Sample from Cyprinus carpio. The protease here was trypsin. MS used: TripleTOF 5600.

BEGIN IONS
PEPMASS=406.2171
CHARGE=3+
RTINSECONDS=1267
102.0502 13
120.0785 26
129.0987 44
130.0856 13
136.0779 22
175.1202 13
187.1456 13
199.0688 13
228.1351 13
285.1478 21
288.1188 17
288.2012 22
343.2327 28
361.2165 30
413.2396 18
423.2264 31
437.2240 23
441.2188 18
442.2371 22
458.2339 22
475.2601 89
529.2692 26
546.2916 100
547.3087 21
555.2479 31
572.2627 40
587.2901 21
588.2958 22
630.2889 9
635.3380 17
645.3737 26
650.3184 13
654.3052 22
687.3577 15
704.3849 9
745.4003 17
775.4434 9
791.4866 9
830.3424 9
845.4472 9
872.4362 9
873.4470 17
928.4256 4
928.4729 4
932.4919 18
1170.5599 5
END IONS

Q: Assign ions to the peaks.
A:
m/z 175.1202: y1 +R
m/z 361.2165: y3 +SV
m/z 475.2601: y4 +N
m/z 546.2916: y5 +A
m/z 645.3737: y6 +V
m/z 845.4472: y8 +EA
m/z 423.2264: y8++
m/z 932.4919: y9 +S
m/z 572.2627: b6
m/z 458.2339: y4-NH3
m/z 529.2692: y5-NH3
m/z 555.2479: b6-NH3
m/z 654.3052: b7-NH3
m/z 288.1188: int SEA

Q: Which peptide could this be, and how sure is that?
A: ANVSEAVANSVR (high, 90%)

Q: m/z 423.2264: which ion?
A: For m/z 423.2264, the assignment is y8++: the last 8 residues (EAVANSVR), charge 2+.

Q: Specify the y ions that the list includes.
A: y1, y3, y4, y5, y6, y8 and y9.

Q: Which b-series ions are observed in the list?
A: b6.

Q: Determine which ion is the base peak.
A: The signal at m/z 546.2916 is annotated y5: the last 5 residues (ANSVR), charge 1+.